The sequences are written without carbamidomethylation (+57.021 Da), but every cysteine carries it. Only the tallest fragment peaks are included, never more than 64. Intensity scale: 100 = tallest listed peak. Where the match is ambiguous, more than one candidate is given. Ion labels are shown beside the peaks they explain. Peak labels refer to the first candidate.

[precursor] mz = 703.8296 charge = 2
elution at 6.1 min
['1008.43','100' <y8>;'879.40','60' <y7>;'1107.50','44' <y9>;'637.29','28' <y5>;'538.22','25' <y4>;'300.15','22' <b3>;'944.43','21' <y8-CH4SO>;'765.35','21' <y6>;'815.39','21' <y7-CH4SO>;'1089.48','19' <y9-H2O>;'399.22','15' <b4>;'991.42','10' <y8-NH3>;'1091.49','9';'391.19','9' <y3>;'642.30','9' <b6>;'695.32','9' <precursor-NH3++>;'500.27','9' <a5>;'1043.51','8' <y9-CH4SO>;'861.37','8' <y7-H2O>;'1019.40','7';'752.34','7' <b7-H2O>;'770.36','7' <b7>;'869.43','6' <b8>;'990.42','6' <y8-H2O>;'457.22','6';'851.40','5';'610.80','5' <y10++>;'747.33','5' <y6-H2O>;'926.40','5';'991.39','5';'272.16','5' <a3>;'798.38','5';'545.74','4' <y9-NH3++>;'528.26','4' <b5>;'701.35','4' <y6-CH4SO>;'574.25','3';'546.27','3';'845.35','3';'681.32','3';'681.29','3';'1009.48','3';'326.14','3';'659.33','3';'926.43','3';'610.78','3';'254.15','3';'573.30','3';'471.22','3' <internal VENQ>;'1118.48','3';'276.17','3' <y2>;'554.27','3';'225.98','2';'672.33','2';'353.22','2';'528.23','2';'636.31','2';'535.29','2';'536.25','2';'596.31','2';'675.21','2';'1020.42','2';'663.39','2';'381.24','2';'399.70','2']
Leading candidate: ADIVENQVM(+15.99)DTR (prob. 0.99)
Modified residues: oxidation on M9 | Theoretical neutral mass: 1405.6507 Da | Precursor error: -4.3 ppm | Matched intensity: 81% | Bond coverage: 9 of 11 | From protein: Glutathione S-transferase Mu 1 (Gstm1, P10649) | Residues: 97-108 | Organism: Mus musculus

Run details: Organism: Mus musculus. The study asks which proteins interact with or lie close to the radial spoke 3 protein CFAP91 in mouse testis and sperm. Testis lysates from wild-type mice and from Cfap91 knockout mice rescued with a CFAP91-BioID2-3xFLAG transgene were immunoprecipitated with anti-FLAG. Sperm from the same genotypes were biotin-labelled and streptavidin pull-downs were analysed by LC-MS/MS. The sample: method: nanoLC-MS/MS, timsTOF Pro. Digestion protease: trypsin.